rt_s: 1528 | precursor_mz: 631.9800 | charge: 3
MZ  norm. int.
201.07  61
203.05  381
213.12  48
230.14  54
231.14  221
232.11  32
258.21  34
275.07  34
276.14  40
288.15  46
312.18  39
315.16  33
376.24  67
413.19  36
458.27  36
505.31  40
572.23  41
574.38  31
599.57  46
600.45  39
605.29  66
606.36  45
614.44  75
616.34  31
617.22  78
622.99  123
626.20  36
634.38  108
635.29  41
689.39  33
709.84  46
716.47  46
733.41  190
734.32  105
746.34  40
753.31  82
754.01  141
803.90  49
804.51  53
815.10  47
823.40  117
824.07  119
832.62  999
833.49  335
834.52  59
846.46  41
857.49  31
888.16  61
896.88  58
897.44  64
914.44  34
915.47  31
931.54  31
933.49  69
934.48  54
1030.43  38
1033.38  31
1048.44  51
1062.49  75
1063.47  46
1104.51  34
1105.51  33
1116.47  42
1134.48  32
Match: TEGTSGEKEEIVEETKK
How sure: 0.99
PTMs: none | Elemental formula: C78H132N20O34 | Bonds covered: 10 of 16 | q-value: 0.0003 | Order taken from the database: T1-E2, G6-K8, T15-K17
Peak assignments:
- 376.24: y3
- 505.31: y4
- 634.38: y5
- 733.41: y6
- 846.46: y7
- 1104.51: y9
- 709.84: y12^2+
- 753.31: y13^2+
- 803.90: y14^2+
- 832.62: y15^2+
- 231.14: b2
- 288.15: b3
- 1048.44: b10
- 616.34: y5-H2O
- 823.40: y15-H2O^2+
- 213.12: b2-H2O
- 458.27: b5-H2O
- 203.05: a2
- 635.29: y5 isotope
- 734.32: y6 isotope

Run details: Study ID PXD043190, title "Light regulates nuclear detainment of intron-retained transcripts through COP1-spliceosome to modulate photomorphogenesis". The sample was sourced from Arabidopsis thaliana. The sample: genotype: DCS5 overexpression (YFP tag); treatment: immunoprecipitation bait DCS5 (YFP tag). The protease here was trypsin. Spectra were recorded on Orbitrap Fusion using HCD fragmentation. MS2 resolution: low (0.5 m/z tolerance).